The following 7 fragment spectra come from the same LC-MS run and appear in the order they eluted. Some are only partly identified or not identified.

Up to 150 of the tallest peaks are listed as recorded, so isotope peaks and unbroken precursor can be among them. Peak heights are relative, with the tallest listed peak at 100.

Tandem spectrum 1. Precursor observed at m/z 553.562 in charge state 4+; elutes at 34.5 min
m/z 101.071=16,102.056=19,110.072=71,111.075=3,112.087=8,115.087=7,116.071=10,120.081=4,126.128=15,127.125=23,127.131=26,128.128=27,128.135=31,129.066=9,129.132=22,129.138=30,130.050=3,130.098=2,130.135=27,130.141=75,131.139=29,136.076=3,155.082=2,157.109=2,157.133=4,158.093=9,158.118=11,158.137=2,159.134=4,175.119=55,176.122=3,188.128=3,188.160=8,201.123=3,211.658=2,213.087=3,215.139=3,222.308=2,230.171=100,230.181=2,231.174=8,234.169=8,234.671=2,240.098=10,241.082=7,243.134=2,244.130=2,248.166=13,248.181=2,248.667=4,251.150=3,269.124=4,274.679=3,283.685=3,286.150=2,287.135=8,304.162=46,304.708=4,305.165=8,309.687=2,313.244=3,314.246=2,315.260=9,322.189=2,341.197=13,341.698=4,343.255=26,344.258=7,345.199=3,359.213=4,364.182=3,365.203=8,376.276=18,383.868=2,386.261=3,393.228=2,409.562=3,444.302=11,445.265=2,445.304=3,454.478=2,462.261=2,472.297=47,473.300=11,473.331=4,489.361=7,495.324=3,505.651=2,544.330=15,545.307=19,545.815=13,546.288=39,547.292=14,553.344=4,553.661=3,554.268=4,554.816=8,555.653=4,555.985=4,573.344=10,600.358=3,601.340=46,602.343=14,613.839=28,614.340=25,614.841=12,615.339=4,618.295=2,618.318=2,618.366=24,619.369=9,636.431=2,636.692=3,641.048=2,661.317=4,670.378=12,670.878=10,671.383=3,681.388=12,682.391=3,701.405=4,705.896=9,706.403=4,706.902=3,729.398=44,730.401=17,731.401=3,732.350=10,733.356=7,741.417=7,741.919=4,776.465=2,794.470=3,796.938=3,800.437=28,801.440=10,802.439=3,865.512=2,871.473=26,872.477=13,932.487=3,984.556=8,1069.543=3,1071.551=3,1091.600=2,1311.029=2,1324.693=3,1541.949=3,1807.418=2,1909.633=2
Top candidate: [TMT6plex]-LEEQAALHK[TMT6plex]ADIEER selected as M+1, 99%
Modified residues: a TMT 6/10/11-plex tag on the N-terminus and a TMT 6/10/11-plex tag on K9
Calculated mass: 2209.2108 Da
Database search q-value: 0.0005
Labelled peaks:
175.119: y1+
304.162: y2+
546.288: y4+
661.317: y5+
732.350: y6+
545.307: y7++
613.839: y8++
409.562: y8+++
670.378: y9++
705.896: y10++
741.417: y11++
343.255: b1+
472.297: b2+
601.340: b3+
729.398: b4+
800.437: b5+
871.473: b6+
984.556: b7+
555.653: b11+++
157.109: y1-H2O+
158.093: y1-NH3+
286.150: y2-H2O+
287.135: y2-NH3+
796.938: y12-NH3++
315.260: a1+
444.302: a2+
573.344: a3+
701.405: a4+
215.139: internal IE-CO
243.134: internal IE
251.150: internal LH
322.189: internal ALH
393.228: internal AALH
495.324: internal HK[TMT6plex]
544.330: internal K[TMT6plex]AD
681.388: internal HK[TMT6plex]AD
101.071: imm Q
102.056: imm E
110.072: imm H
112.087: imm R-NH3
230.171: cleaved tag
126.128: reporter
127.125: reporter
127.131: reporter
128.128: reporter
128.135: reporter
129.132: reporter
129.138: reporter
130.135: reporter
130.141: reporter
131.139: reporter
111.075: imm H 13C
176.122: y1+ 13C
231.174: cleaved tag 13C
305.165: y2+ 13C
344.258: b1+ 13C
445.304: a2+ 13C
473.300: b2+ 13C
547.292: y4+ 13C
555.985: b11+++ 13C
602.343: b3+ 13C
614.340: y8++ 13C
614.841: y8++ 13C2
615.339: y8++ 13C3
670.878: y9++ 13C
671.383: y9++ 13C2
682.391: internal HK[TMT6plex]AD 13C
706.403: y10++ 13C
706.902: y10++ 13C2
730.401: b4+ 13C
731.401: b4+ 13C2
733.356: y6+ 13C
741.919: y11++ 13C
801.440: b5+ 13C
802.439: b5+ 13C2
872.477: b6+ 13C

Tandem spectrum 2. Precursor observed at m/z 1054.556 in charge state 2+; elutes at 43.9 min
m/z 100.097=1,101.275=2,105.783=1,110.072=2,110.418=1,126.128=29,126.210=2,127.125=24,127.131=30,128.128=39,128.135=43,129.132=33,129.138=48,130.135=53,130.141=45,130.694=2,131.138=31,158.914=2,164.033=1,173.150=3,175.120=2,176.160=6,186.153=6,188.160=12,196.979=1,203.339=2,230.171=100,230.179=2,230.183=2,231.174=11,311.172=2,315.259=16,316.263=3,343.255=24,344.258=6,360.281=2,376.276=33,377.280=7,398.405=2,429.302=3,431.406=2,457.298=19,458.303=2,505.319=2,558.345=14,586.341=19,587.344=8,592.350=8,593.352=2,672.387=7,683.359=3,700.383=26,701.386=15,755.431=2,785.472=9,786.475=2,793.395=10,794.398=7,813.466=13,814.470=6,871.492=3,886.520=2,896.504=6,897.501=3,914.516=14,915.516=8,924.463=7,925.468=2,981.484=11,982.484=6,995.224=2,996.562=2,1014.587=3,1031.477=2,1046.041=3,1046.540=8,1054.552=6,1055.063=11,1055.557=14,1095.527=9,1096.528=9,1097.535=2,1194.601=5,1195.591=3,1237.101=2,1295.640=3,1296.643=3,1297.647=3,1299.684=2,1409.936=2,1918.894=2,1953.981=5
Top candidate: [TMT6plex]-LNENLTVNGGGW[Dioxidation]SEK[TMT6plex], 90%
Modified residues: a TMT 6/10/11-plex tag on the N-terminus, dioxidation on W12 and a TMT 6/10/11-plex tag on K15
Calculated mass: 2107.0951 Da
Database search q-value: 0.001
Labelled peaks:
376.276: y1+
505.319: y2+
592.350: y3+
924.463: y6+
981.484: y7+
1095.527: y8+
1194.601: y9+
1295.640: y10+
343.255: b1+
457.298: b2+
586.341: b3+
700.383: b4+
813.466: b5+
914.516: b6+
793.395: y4-NH3+
683.359: b4-NH3+
896.504: b6-H2O+
996.562: b7-NH3+
315.259: a1+
429.302: a2+
558.345: a3+
672.387: a4+
785.472: a5+
886.520: a6+
1046.041: precursor-NH3++
1054.552: precursor++
230.171: cleaved tag
126.128: reporter
127.125: reporter
127.131: reporter
128.128: reporter
128.135: reporter
129.132: reporter
129.138: reporter
130.135: reporter
130.141: reporter
131.138: reporter
231.174: cleaved tag 13C
316.263: a1+ 13C
344.258: b1+ 13C
377.280: y1+ 13C
458.303: b2+ 13C
587.344: b3+ 13C
593.352: y3+ 13C
701.386: b4+ 13C
786.475: a5+ 13C
794.398: y4-NH3+ 13C
814.470: b5+ 13C
897.501: b6-H2O+ 13C
915.516: b6+ 13C
925.468: y6+ 13C
982.484: y7+ 13C
1096.528: y8+ 13C
1097.535: y8+ 13C2
1296.643: y10+ 13C
1297.647: y10+ 13C2

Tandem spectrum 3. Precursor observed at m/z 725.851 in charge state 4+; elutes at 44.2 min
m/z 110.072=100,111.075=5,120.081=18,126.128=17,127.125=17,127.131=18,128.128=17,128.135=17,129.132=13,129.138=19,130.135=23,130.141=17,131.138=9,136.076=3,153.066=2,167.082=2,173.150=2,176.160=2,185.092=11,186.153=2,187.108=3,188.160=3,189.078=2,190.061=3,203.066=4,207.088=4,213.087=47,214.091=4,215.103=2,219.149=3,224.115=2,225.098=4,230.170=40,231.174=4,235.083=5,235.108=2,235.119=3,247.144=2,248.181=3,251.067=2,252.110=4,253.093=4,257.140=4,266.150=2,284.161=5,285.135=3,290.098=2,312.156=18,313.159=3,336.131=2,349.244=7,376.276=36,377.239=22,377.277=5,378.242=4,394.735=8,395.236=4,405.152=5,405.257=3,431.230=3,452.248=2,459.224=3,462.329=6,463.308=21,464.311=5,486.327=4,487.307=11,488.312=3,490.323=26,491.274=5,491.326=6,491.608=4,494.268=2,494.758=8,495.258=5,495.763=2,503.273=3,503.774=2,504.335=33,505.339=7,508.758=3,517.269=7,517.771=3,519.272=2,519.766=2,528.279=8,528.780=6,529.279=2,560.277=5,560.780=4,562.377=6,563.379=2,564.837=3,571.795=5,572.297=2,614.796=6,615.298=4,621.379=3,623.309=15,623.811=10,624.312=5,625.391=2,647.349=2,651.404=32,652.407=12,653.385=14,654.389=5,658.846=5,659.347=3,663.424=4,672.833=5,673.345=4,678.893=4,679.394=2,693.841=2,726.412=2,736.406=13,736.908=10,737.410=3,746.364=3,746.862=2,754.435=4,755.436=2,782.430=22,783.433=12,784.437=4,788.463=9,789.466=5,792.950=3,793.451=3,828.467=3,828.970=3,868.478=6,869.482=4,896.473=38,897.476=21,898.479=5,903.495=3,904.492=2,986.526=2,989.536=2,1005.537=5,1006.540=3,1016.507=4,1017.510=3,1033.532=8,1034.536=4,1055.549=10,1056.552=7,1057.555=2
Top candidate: none found

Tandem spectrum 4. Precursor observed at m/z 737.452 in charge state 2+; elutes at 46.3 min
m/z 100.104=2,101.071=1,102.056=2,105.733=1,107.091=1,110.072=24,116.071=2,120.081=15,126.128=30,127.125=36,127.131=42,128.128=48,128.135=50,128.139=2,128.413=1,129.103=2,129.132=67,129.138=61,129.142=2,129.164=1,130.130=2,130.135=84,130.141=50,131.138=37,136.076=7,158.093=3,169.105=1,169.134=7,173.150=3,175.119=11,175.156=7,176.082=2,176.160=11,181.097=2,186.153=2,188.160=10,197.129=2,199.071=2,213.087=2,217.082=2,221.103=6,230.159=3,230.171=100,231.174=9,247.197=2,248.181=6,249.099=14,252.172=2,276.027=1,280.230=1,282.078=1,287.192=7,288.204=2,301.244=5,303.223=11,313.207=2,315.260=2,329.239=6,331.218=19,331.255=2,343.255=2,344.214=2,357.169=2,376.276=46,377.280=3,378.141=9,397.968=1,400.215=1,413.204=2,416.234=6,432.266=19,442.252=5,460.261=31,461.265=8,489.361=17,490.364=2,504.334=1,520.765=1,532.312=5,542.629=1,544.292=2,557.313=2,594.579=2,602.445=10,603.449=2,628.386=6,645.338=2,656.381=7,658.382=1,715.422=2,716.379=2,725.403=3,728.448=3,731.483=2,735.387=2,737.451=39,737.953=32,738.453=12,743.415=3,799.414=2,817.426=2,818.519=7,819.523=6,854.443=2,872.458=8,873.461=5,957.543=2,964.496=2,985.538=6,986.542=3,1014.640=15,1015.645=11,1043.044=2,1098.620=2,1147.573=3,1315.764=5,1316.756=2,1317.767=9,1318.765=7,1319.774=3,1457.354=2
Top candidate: [TMT6plex]-TEPVSELLK[TMT6plex], 99%
Modified residues: a TMT 6/10/11-plex tag on the N-terminus and a TMT 6/10/11-plex tag on K9
Calculated mass: 1472.8856 Da
Labelled peaks:
376.276: y1+
489.361: y2+
602.445: y3+
731.483: y4+
818.519: y5+
1014.640: y7+
331.218: b1+
460.261: b2+
557.313: b3+
656.381: b4+
743.415: b5+
872.458: b6+
985.538: b7+
1098.620: b8+
442.252: b2-H2O+
725.403: b5-H2O+
854.443: b6-H2O+
303.223: a1+
432.266: a2+
628.386: a4+
715.422: a5+
957.543: a7+
728.448: precursor-H2O++
737.451: precursor++
413.204: internal EPVS
102.056: imm E
230.171: cleaved tag
126.128: reporter
127.125: reporter
127.131: reporter
128.128: reporter
128.135: reporter
128.139: reporter
129.132: reporter
129.138: reporter
129.142: reporter
130.130: reporter
130.135: reporter
130.141: reporter
131.138: reporter
231.174: cleaved tag 13C
377.280: y1+ 13C
461.265: b2+ 13C
490.364: y2+ 13C
603.449: y3+ 13C
737.953: precursor++ 13C
738.453: precursor++ 13C2
819.523: y5+ 13C
873.461: b6+ 13C
986.542: b7+ 13C
1015.645: y7+ 13C

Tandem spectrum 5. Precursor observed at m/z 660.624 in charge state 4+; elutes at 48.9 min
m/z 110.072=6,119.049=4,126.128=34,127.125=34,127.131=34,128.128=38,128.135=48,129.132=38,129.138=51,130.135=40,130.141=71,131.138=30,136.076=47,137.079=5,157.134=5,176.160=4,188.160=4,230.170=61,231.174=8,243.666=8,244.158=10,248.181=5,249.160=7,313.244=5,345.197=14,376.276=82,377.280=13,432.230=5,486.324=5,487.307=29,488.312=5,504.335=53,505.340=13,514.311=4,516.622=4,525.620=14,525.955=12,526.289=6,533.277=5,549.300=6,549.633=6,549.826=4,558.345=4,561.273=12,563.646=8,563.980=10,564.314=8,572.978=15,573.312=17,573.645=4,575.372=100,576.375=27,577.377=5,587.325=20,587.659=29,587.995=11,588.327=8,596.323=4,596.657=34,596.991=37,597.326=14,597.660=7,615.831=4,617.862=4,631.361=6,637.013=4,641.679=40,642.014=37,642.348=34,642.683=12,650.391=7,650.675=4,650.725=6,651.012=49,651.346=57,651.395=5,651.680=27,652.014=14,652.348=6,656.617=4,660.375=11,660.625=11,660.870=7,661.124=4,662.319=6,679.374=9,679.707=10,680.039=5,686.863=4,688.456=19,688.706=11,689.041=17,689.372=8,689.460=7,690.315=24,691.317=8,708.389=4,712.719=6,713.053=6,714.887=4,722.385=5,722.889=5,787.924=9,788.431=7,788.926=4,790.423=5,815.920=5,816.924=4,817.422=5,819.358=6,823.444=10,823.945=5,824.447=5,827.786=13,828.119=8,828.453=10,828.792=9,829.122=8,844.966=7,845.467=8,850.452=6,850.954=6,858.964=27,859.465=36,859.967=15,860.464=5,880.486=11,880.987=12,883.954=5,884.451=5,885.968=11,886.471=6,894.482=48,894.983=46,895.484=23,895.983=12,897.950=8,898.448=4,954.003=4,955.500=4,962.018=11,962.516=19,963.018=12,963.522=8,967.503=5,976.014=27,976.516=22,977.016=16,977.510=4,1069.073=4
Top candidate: [TMT6plex]-DSEEERIK[TMT6plex]EAAAYIAQK[TMT6plex] selected as M+1, 99%
Modified residues: a TMT 6/10/11-plex tag on the N-terminus, a TMT 6/10/11-plex tag on K8 and a TMT 6/10/11-plex tag on K17
Calculated mass: 2637.4582 Da
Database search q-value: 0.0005
Labelled peaks:
376.276: y1+
504.335: y2+
575.372: y3+
688.456: y4+
650.391: y13+++
345.197: b1+
432.230: b2+
561.273: b3+
690.315: b4+
819.358: b5+
787.924: b9++
525.620: b9+++
823.444: b10++
549.300: b10+++
858.964: b11++
572.978: b11+++
894.482: b12++
596.657: b12+++
976.014: b13++
651.012: b13+++
688.706: b14+++
486.324: y2-H2O+
487.307: y2-NH3+
244.158: y2-NH3++
558.345: y3-NH3+
714.887: b8-NH3++
850.452: b11-NH3++
885.968: b12-NH3++
967.503: b13-NH3++
533.277: a3+
662.319: a4+
660.375: precursor++++
136.076: imm Y
230.170: cleaved tag
126.128: reporter
127.125: reporter
127.131: reporter
128.128: reporter
128.135: reporter
129.132: reporter
129.138: reporter
130.135: reporter
130.141: reporter
131.138: reporter
137.079: imm Y 13C
231.174: cleaved tag 13C
377.280: y1+ 13C
488.312: y2-NH3+ 13C
505.340: y2+ 13C
525.955: b9+++ 13C
526.289: b9+++ 13C2
549.633: b10+++ 13C
573.312: b11+++ 13C
573.645: b11+++ 13C2
576.375: y3+ 13C
577.377: y3+ 13C2
596.991: b12+++ 13C
597.326: b12+++ 13C2
597.660: b12+++ 13C3
650.725: y13+++ 13C
651.346: b13+++ 13C
651.680: b13+++ 13C2
652.014: b13+++ 13C3
660.625: precursor++++ 13C
660.870: precursor++++ 13C2
661.124: precursor++++ 13C3
689.041: b14+++ 13C
689.372: b14+++ 13C2
691.317: b4+ 13C
788.431: b9++ 13C
788.926: b9++ 13C2
823.945: b10++ 13C
824.447: b10++ 13C2
850.954: b11-NH3++ 13C
859.465: b11++ 13C
859.967: b11++ 13C2
860.464: b11++ 13C3
886.471: b12-NH3++ 13C
894.983: b12++ 13C
895.484: b12++ 13C2
895.983: b12++ 13C3
976.516: b13++ 13C
977.016: b13++ 13C2
977.510: b13++ 13C3

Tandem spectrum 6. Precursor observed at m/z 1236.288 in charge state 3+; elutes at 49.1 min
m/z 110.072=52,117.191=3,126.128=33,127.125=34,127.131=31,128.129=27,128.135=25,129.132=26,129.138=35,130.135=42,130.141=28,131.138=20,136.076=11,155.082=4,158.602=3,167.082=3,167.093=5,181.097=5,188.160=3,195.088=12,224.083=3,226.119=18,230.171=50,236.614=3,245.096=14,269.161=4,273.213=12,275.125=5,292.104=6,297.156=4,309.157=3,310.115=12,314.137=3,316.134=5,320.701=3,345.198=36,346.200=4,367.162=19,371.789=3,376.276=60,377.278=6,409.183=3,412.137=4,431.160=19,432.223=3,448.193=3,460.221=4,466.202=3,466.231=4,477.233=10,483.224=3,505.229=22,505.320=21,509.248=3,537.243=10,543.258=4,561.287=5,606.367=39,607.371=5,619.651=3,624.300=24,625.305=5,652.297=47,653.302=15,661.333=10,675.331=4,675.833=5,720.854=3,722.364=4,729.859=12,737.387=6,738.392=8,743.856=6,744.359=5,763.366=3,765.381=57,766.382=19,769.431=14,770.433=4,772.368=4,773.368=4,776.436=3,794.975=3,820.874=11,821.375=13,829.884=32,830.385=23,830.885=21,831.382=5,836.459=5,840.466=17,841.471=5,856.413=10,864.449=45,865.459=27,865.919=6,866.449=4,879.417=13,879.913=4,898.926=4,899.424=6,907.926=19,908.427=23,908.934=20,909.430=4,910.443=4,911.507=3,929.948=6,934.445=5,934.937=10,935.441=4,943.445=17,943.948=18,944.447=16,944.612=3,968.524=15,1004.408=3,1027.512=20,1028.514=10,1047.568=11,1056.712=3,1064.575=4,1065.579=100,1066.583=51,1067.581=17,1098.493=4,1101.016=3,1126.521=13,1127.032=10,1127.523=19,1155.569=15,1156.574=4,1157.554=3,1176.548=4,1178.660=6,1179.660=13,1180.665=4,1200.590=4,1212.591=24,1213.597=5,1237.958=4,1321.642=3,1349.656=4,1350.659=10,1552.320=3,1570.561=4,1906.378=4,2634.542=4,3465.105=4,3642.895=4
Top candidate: [TMT6plex]-DC[Carbamidomethyl]FIVYQGHHGDVGAPM[Oxidation]ADVILPGAAYTEK[TMT6plex] selected as M+1, 85%; or [TMT6plex]-DC[Carbamidomethyl]FIVYQGHHGDVGAP[Oxidation]MADVILPGAAYTEK[TMT6plex] selected as M+1, 15%
Modified residues: a TMT 6/10/11-plex tag on the N-terminus, carbamidomethylation on C2, oxidation on M17 and a TMT 6/10/11-plex tag on K30
Calculated mass: 3704.8373 Da
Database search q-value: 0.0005
Labelled peaks for the first candidate:
376.276: y1+
505.320: y2+
606.367: y3+
769.431: y4+
840.466: y5+
911.507: y6+
968.524: y7+
1065.579: y8+
1178.660: y9+
345.198: b1+
505.229: b2+
652.297: b3+
765.381: b4+
864.449: b5+
1027.512: b6+
1155.569: b7+
1212.591: b8+
1349.656: b9+
675.331: b9++
743.856: b10++
772.368: b11++
829.884: b12++
879.417: b13++
907.926: b14++
943.445: b15++
1101.016: b18++
1047.568: y8-H2O+
763.366: b11-H2O++
820.874: b12-H2O++
821.375: b12-NH3++
898.926: b14-H2O++
899.424: b14-NH3++
934.445: b15-H2O++
934.937: b15-NH3++
477.233: a2+
624.300: a3+
737.387: a4+
836.459: a5+
155.082: internal PG
167.093: internal GH-CO
195.088: internal GH
226.119: internal GAP
245.096: internal PM[Oxidation]
275.125: internal HH
297.156: internal PGAA
310.115: internal HGD
316.134: internal APM[Oxidation]
409.183: internal HGDV
431.160: internal PM[Oxidation]AD
460.221: internal PGAAY
110.072: imm H
136.076: imm Y
230.171: cleaved tag
126.128: reporter
127.125: reporter
127.131: reporter
128.129: reporter
128.135: reporter
129.132: reporter
129.138: reporter
130.135: reporter
130.141: reporter
131.138: reporter
346.200: b1+ 13C
377.278: y1+ 13C
607.371: y3+ 13C
625.305: a3+ 13C
653.302: b3+ 13C
675.833: b9++ 13C
738.392: a4+ 13C
744.359: b10++ 13C
766.382: b4+ 13C
770.433: y4+ 13C
830.385: b12++ 13C
830.885: b12++ 13C2
831.382: b12++ 13C3
841.471: y5+ 13C
865.459: b5+ 13C
879.913: b13++ 13C
908.427: b14++ 13C
908.934: b14++ 13C2
909.430: b14++ 13C3
935.441: b15-NH3++ 13C
943.948: b15++ 13C
944.447: b15++ 13C2
1028.514: b6+ 13C
1066.583: y8+ 13C
1067.581: y8+ 13C2
1156.574: b7+ 13C
1179.660: y9+ 13C
1180.665: y9+ 13C2
1213.597: b8+ 13C
1350.659: b9+ 13C

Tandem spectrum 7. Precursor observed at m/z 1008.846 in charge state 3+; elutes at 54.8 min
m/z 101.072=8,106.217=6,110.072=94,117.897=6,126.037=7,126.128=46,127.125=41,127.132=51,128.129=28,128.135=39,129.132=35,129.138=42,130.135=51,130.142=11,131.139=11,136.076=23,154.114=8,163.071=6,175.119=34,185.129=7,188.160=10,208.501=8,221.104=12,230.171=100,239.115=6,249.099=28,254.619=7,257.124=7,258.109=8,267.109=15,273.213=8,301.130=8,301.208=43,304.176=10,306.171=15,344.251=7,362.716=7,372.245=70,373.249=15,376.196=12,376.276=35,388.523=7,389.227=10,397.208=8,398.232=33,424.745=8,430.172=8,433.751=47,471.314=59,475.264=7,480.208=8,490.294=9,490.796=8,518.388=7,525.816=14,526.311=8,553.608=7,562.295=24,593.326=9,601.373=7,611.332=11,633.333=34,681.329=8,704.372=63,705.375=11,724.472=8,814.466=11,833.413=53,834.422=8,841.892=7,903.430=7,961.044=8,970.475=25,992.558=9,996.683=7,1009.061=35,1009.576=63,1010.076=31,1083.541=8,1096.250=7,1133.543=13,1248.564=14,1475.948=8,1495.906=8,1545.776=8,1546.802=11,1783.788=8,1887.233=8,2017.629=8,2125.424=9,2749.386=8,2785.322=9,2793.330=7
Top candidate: [TMT6plex]-VEH[Oxidation]IAALAQELNELDYHEAASVNSR, 70%
Labelled peaks:
175.119: y1+
376.196: y3+
475.264: y4+
562.295: y5+
633.333: y6+
704.372: y7+
833.413: y8+
970.475: y9+
1133.543: y10+
1248.564: y11+
681.329: y12++
611.332: b3+
306.171: b3++
362.716: b4++
398.232: b5++
433.751: b6++
490.294: b7++
525.816: b8++
593.326: b3-H2O+
389.227: b5-H2O++
424.745: b6-H2O++
185.129: internal IA
239.115: internal HE-CO
249.099: internal HE-H2O
258.109: internal QE
267.109: internal HE
301.130: internal YH
430.172: internal YHE
101.072: imm Q
110.072: imm H
136.076: imm Y
230.171: cleaved tag
126.128: reporter
127.125: reporter
127.132: reporter
128.129: reporter
128.135: reporter
129.132: reporter
129.138: reporter
130.135: reporter
130.142: reporter
131.139: reporter
490.796: b7++ 13C
705.375: y7+ 13C
834.422: y8+ 13C

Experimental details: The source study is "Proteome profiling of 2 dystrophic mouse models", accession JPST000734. In terms of species, the sample is from Mus musculus. Conditions of this sample: strain: C57BL/6 background; material: tibialis anterior muscle; health: mixed: healthy and Duchenne muscular dystrophy models; time: 80 weeks of age; multiplexed genotypes: wild type, mdx, mdx52 (3 mice each); fraction: IEF fraction 53. The protein sample was treated with trypsin for digestion. Instrument: Q Exactive, HCD.